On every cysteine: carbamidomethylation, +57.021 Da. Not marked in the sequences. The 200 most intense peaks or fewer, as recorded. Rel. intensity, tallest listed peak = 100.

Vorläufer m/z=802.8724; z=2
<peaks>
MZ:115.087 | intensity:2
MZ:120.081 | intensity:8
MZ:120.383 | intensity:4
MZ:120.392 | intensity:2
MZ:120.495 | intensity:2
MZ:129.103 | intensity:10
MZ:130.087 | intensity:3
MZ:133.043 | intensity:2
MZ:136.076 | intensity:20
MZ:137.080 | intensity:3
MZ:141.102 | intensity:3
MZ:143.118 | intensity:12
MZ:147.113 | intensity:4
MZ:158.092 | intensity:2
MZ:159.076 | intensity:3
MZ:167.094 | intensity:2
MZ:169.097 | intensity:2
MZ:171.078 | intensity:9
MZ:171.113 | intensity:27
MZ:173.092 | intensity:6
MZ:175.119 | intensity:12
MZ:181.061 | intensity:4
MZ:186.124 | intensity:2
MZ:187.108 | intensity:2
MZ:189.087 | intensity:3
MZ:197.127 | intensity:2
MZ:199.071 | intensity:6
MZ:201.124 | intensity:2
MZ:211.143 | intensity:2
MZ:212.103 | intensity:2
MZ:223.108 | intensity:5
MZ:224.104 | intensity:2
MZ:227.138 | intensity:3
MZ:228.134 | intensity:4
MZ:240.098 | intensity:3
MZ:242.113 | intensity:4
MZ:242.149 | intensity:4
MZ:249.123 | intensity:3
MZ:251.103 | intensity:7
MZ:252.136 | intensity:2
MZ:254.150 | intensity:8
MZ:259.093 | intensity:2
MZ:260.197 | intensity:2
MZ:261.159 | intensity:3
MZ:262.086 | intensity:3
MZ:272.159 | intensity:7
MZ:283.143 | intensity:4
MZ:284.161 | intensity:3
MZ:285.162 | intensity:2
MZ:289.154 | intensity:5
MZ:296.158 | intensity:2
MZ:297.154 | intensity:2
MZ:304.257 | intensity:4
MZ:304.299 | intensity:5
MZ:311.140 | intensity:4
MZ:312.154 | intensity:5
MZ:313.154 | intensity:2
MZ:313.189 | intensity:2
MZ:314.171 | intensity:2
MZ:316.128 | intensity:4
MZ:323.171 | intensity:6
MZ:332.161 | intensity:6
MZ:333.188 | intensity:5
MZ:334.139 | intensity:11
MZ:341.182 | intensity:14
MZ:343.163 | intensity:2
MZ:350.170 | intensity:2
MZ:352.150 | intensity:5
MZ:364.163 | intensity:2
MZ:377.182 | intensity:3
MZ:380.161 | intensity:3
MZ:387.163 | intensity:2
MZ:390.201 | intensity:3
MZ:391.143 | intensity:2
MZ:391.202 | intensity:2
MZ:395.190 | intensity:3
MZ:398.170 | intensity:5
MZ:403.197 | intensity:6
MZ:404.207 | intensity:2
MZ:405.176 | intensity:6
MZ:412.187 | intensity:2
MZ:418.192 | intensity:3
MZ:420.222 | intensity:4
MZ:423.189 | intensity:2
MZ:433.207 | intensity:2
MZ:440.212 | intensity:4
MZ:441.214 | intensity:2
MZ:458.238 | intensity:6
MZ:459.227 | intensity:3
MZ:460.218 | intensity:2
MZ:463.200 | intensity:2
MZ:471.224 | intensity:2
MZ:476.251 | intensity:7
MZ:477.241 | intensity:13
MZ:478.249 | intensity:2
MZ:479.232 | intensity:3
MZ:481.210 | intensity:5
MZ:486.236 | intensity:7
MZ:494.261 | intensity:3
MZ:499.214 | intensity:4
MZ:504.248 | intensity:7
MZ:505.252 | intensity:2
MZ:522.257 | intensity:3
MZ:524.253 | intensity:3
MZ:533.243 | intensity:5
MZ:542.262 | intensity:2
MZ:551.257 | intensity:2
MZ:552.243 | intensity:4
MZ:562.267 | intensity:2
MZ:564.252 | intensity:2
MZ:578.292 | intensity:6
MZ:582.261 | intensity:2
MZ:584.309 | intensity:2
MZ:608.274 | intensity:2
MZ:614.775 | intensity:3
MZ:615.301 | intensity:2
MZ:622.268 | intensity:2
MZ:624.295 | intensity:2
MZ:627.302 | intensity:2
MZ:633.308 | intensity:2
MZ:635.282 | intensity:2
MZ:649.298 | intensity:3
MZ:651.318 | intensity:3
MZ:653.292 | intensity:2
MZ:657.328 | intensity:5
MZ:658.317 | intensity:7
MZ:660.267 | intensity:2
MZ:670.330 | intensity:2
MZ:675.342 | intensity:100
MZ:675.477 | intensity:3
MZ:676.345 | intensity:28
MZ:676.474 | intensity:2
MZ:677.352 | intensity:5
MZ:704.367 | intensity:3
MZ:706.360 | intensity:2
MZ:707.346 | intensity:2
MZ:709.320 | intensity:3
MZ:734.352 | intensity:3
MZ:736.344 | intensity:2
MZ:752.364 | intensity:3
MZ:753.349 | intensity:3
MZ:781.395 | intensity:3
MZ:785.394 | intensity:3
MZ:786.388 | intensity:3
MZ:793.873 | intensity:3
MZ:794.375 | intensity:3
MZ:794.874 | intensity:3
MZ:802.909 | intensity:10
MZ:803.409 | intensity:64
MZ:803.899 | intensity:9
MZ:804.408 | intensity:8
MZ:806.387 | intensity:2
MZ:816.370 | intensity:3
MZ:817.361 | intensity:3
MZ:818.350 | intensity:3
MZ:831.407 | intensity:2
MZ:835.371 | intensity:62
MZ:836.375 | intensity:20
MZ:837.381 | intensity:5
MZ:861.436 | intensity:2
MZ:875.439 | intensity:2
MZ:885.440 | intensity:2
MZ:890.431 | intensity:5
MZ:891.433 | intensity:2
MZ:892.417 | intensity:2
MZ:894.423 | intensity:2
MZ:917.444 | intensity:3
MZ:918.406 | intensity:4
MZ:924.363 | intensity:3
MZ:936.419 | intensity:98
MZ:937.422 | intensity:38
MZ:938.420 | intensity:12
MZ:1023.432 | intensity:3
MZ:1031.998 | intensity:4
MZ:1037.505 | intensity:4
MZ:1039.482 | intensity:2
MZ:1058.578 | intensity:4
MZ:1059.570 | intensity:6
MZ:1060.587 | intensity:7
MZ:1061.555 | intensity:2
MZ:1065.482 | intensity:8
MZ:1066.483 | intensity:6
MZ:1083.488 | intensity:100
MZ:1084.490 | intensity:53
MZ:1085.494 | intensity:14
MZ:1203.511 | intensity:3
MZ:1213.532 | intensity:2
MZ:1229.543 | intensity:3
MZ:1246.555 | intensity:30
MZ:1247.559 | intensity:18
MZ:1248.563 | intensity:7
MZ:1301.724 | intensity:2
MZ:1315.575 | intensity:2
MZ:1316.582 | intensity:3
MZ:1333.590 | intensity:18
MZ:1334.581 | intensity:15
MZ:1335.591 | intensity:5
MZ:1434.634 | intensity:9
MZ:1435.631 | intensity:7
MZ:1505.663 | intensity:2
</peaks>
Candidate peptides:
1) VATSYFTCPTGSSAR (confidence 0.99)
Modifications: only the fixed ones; Chemical formula: C68H105N19O24S; Calculated monoisotopic mass: 1603.7301 Da; Mass error: +0.1 ppm; Backbone bonds with an ion: 13 of 14; Protein: P21-carboxy-terminal region-binding protein (TGGT1_228490, S7UXF2); Observed mass: 1603.730 Da
Fragment annotation:
- 175.119: y(1)
- 333.188: y(3)
- 420.222: y(4)
- 477.241: y(5)
- 578.292: y(6)
- 675.342: y(7)
- 835.371: y(8)
- 418.192: y(8)^2+
- 936.419: y(9)
- 1083.488: y(10)
- 1246.555: y(11)
- 1333.590: y(12)
- 1434.634: y(13)
- 1505.663: y(14)
- 171.113: b(2)
- 272.159: b(3)
- 522.257: b(5)
- 158.092: y(1)-17
- 403.197: y(4)-17
- 459.227: y(5)-18
- 460.218: y(5)-17
- 657.328: y(7)-18
- 658.317: y(7)-17
- 817.361: y(8)-18
- 818.350: y(8)-17
- 918.406: y(9)-18
- 1065.482: y(10)-18
- 533.243: y(10)-18^2+
- 614.775: y(11)-18^2+
- 1315.575: y(12)-18
- 254.150: b(3)-18
- 341.182: b(4)-18
- 504.248: b(5)-18
- 651.318: b(6)-18
- 752.364: b(7)-18
- 143.118: a(2)
- 494.261: a(5)
- 793.873: precursor-18^2+
- 159.076: int(TG)
- 171.078: int(TS-18)
- 173.092: int(AT)
- 189.087: int(TS)
- 223.108: int(SY-28)
- 249.123: int(FT)
- 251.103: int(SY)
- 262.086: int(TC)
- 283.143: int(YF-28)
- 311.140: int(YF)
- 334.139: int(TSY-18)
- 343.163: int(PTGS)
- 352.150: int(TSY)
- 380.161: int(SYF-18)
- 398.170: int(SYF)
- 412.187: int(YFT)
- 423.189: int(ATSY)
- 120.081: imm F
- 133.043: imm C(cam)
- 136.076: imm Y
- 137.080: imm Y 13C
- 478.249: y(5) 13C
- 505.252: b(5)-18 13C
- 676.345: y(7) 13C
- 677.352: y(7) 13C2
- 794.375: precursor-18^2+ 13C
- 794.874: precursor-18^2+ 13C2
- 836.375: y(8) 13C
- 837.381: y(8) 13C2
- 937.422: y(9) 13C
- 938.420: y(9) 13C2
- 1066.483: y(10)-18 13C
- 1084.490: y(10) 13C
- 1085.494: y(10) 13C2
- 1247.559: y(11) 13C
- 1248.563: y(11) 13C2
- 1316.582: y(12)-18 13C
- 1435.631: y(13) 13C

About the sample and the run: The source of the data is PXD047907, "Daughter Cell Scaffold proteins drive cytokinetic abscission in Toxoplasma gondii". The specimen is from Toxoplasma gondii GT1. Tachyzoite lysates immunoprecipitated with anti-HA (Protein A beads); inputs urea/trypsin digested, IPs digested with iST kit (Trypsin/LysC); nanoLC C18 90 min gradient on Q Exactive HF, DDA top20 HCD. Experimental condition: material: tachyzoites. Protein digestion was performed with trypsin.